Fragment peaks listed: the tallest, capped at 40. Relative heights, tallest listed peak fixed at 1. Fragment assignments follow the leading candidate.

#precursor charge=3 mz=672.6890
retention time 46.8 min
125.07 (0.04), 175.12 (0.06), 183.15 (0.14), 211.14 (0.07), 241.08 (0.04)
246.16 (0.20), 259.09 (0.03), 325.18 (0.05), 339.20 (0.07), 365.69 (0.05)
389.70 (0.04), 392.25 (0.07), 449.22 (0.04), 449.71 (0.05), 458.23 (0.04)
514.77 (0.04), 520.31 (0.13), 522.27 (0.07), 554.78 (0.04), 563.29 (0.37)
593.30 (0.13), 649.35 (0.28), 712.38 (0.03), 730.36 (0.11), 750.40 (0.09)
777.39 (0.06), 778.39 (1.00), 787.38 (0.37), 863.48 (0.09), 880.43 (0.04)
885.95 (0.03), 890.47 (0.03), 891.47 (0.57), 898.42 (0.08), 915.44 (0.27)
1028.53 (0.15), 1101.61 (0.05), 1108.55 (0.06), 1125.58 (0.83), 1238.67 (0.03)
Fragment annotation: {"175.12": "y1 +R", "246.16": "y2 +A", "522.27": "y4 +FE", "593.30": "y5 +A", "730.36": "y6 +H", "365.69": "y6 2+", "787.38": "y7 +G", "915.44": "y8 +Q", "458.23": "y8 2+", "1028.53": "y9 +L", "514.77": "y9 2+", "1125.58": "y10 +P", "563.29": "y10 2+", "1238.67": "y11 +I", "392.25": "b1 +[+304.2071]-S", "520.31": "b2 +Q", "649.35": "b3 +E", "778.39": "b4 +E", "891.47": "b5 +I", "1101.61": "b7 +PL", "712.38": "b10 2+ +QGH", "885.95": "b13 2+ +AFE", "898.42": "y8-NH3", "449.22": "y8-H2O 2+", "449.71": "y8-NH3 2+", "1108.55": "y10-NH3", "554.78": "y10-NH3 2+", "750.40": "a4", "863.48": "a5", "183.15": "int. IP-CO", "211.14": "int. IP", "241.08": "int. EE-H2O", "259.09": "int. EE", "339.20": "int. PLQ"}
Suggested sequence: [+304.2071]-SQEEIPLQGHAFEAR
Probability: 99%
Backbone bonds with an ion: 13 of 14 | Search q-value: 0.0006 | Species: Mus musculus | Observed mass: 2015.045 Da | Order not fixed by the main ion series: F12-E13

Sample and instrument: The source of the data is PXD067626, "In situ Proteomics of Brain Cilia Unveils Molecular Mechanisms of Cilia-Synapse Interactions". Derived from Mus musculus. The sample: extract: streptavidin-enriched biotinylated proteins; fraction: fraction 3. The digestion used trypsin. Fragmentation by HCD.